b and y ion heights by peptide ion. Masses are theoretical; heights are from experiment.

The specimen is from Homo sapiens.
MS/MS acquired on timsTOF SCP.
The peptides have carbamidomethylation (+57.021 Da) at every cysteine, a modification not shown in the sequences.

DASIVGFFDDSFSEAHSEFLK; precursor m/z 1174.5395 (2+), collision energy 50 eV
260.197 41 y_2
274.103 41 b_3
387.187 48 b_4
407.265 11 y_3
486.256 100 b_5
543.277 35 b_6
623.340 53 y_5
690.346 41 b_7
760.399 11 y_6
831.436 24 y_7
837.414 33 b_8
952.441 26 b_9
1047.510 29 y_9
1067.468 31 b_10
1511.665 16 y_13
1658.733 28 y_14

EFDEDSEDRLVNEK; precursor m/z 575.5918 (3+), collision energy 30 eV
276.155 38 y_2
277.118 25 b_2
379.730 34 y_6++
390.198 45 y_3
392.145 17 b_3
437.243 33 y_7++
489.267 22 y_4
501.764 64 y_8++
545.280 46 y_9++
602.351 22 y_5
602.794 100 y_10++
667.315 34 y_11++
724.829 58 y_12++
725.310 18 b_12++
758.452 15 y_6
798.363 38 y_13++
873.479 17 y_7
1089.553 7 y_9

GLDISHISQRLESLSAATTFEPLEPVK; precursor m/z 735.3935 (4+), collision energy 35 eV
341.710 74 y_6++
343.234 63 y_3
399.224 65 b_4
472.277 53 y_4
530.290 47 y_9++
585.361 51 y_5
675.362 82 b_12++
682.413 97 y_6
695.367 100 y_13++
718.878 63 b_13++
736.399 37 b_7
775.420 53 b_14++
811.456 67 y_7
818.936 51 b_15++
889.973 69 b_17++
940.497 58 b_18++
958.524 21 y_8
1129.077 33 b_21++
1231.657 46 y_11
1349.717 32 b_12

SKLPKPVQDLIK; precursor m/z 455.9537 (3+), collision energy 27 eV
260.197 77 y_2
329.218 97 b_3
373.281 59 y_3
406.747 100 y_7++
426.271 85 b_4
470.795 85 y_8++
488.308 85 y_4
519.321 82 y_9++
553.832 74 b_10++
554.366 23 b_5
575.863 91 y_10++
616.366 72 y_5
715.435 57 y_6
812.488 84 y_7
940.583 51 y_8
993.573 58 b_9

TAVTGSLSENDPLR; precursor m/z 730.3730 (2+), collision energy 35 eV
272.160 50 b_3
373.208 57 b_4
385.256 75 y_3
430.230 29 b_5
500.283 36 y_4
517.262 16 b_6
614.326 100 y_5
630.346 35 b_7
717.378 30 b_8
743.368 45 y_6
830.400 69 y_7
846.420 54 b_9
943.484 20 y_8
1030.516 21 y_9
1075.490 35 b_11
1087.538 61 y_10
1188.585 36 y_11

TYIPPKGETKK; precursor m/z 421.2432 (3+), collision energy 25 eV
265.118 34 b_2
275.208 39 y_2
345.711 54 y_6++
376.255 26 y_3
378.202 34 b_3
394.237 49 y_7++
442.764 87 y_8++
499.306 45 y_9++
505.298 33 y_4
562.320 27 y_5
690.414 34 y_6
757.424 33 b_7
787.467 100 y_7
884.520 48 y_8
886.467 22 b_8